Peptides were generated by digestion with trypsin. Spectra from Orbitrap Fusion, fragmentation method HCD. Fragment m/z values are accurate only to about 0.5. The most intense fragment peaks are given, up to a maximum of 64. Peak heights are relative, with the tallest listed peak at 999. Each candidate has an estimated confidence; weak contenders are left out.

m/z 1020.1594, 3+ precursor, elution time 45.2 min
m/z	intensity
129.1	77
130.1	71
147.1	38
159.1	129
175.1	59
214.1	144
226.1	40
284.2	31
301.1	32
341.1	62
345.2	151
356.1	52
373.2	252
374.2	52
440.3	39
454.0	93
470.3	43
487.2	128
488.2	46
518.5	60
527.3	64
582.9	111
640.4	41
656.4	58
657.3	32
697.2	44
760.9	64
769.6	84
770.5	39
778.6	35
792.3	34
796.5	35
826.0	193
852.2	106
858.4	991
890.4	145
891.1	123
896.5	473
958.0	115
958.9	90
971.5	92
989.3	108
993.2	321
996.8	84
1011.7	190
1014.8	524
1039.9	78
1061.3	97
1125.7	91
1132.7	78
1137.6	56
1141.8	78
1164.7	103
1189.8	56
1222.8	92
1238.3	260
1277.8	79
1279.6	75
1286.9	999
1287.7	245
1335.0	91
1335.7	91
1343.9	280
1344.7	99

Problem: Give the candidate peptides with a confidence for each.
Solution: WWNPPQEKTIEEQLDEEHLESHRK
P(correct): 0.99

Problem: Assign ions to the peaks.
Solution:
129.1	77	y(1)-H2O
130.1	71	none
147.1	38	y(1)
159.1	129	immonium W
175.1	59	none
214.1	144	none
226.1	40	none
284.2	31	none
301.1	32	none
341.1	62	none
345.2	151	a(2)
356.1	52	none
373.2	252	b(2)
374.2	52	b(2) M+1
440.3	39	y(3)
454.0	93	y(7)^2
470.3	43	none
487.2	128	b(3)
488.2	46	b(3) M+1
518.5	60	y(8)^2
527.3	64	y(4)
582.9	111	y(9)^2
640.4	41	y(10)^2
656.4	58	y(5)
657.3	32	y(5) M+1
697.2	44	none
760.9	64	none
769.6	84	y(6)
770.5	39	y(6) M+1
778.6	35	none
792.3	34	b(6)-NH3
796.5	35	none
826.0	193	none
852.2	106	none
858.4	991	y(21)^3
890.4	145	none
891.1	123	none
896.5	473	y(22)^3
958.0	115	none
958.9	90	none
971.5	92	b(23)^3
989.3	108	none
993.2	321	none
996.8	84	y(16)^2
1011.7	190	none
1014.8	524	none
1039.9	78	none
1061.3	97	y(17)^2
1125.7	91	y(18)^2
1132.7	78	none
1137.6	56	none
1141.8	78	none
1164.7	103	y(9)
1189.8	56	y(19)^2
1222.8	92	none
1238.3	260	y(20)^2
1277.8	79	y(21)-H2O^2
1279.6	75	y(10)
1286.9	999	y(21)^2
1287.7	245	none
1335.0	91	none
1335.7	91	none
1343.9	280	y(22)^2
1344.7	99	none